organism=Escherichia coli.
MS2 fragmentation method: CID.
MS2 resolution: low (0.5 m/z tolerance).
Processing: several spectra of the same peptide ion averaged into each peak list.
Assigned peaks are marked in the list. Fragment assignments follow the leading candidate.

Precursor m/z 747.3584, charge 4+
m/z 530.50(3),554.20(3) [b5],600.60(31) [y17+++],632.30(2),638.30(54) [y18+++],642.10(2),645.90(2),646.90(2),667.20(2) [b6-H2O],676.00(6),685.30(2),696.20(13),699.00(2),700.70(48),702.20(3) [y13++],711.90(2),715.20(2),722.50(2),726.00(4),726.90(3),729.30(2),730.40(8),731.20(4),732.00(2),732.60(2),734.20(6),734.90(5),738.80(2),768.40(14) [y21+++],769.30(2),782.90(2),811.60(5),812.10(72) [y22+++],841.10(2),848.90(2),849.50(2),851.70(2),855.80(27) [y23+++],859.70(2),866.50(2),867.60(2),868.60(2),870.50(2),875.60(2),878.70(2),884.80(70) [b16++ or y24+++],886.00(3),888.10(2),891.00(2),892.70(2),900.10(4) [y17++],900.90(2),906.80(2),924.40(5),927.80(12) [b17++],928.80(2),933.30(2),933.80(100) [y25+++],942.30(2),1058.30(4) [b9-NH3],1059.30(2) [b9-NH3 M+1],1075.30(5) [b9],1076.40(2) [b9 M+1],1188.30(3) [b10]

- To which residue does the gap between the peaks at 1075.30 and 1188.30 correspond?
  A residue mass of 113.08, that of leucine or isoleucine (L/I), matches the observed gap of 113.00.

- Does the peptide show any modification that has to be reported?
  Yes. To be listed: carbamidomethylation on C20.

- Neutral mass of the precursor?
  2985.404 Da; that is (m/z − 1.00728) times 4.

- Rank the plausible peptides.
  GMFSMMNYLLPLKGIASMHC[+57.0215]SANVGEK [0.99]